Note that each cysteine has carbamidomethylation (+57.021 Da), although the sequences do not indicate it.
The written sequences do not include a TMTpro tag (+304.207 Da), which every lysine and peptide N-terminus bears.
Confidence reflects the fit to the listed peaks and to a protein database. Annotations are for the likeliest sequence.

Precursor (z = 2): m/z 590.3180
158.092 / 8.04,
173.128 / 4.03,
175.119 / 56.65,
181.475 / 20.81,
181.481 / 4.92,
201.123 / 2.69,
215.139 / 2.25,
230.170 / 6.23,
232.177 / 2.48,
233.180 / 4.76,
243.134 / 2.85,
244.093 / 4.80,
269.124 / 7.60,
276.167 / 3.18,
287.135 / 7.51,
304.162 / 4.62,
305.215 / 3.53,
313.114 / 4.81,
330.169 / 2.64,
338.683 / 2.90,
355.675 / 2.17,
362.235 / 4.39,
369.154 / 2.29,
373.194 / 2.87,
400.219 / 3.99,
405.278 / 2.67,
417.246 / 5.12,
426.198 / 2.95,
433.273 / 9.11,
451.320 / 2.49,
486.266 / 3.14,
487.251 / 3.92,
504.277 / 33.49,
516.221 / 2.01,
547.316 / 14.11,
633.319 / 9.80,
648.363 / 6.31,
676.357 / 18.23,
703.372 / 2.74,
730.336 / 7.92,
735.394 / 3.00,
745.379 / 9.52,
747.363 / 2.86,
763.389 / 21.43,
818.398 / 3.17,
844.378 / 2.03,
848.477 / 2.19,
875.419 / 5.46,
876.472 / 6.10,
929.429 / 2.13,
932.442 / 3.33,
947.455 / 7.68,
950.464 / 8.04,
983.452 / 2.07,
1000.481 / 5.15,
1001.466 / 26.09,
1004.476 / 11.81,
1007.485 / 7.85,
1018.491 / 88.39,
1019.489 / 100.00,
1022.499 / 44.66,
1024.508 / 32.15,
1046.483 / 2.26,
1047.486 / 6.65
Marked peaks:
175.12 → y1
304.16 → y2
417.25 → y3
504.28 → y4
633.32 → y5
747.36 → y6
818.40 → y7
362.24 → b1
433.27 → b2
547.32 → b3
676.36 → b4
763.39 → b5
876.47 → b6
158.09 → y1-NH3
287.14 → y2-NH3
400.22 → y3-NH3
486.27 → y4-H2O
487.25 → y4-NH3
730.34 → y6-NH3
745.38 → b5-H2O
405.28 → a2
648.36 → a4
735.39 → a5
848.48 → a6
305.22 → cleaved tag
Potential peptides: {"GANESLER": "99%"}
Elemental formula: C42[13C]7H83N13[15N]2O18
Explained intensity: 36%
Backbone bonds with an ion: 7 of 7
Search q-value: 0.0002
Measured neutral mass: 1178.621 Da
Stretches of unproven order: none

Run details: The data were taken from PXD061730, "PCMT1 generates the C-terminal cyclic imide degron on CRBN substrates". Organisms in this study: Homo sapiens and Mus musculus. Experimental condition: run type: fraction series; material: hippocampus; tmt channels: wild type and Crbn knockout mice (4 each); fraction: 4. The protease here was trypsin. The instrument was Orbitrap Eclipse, and the fragmentation method was HCD.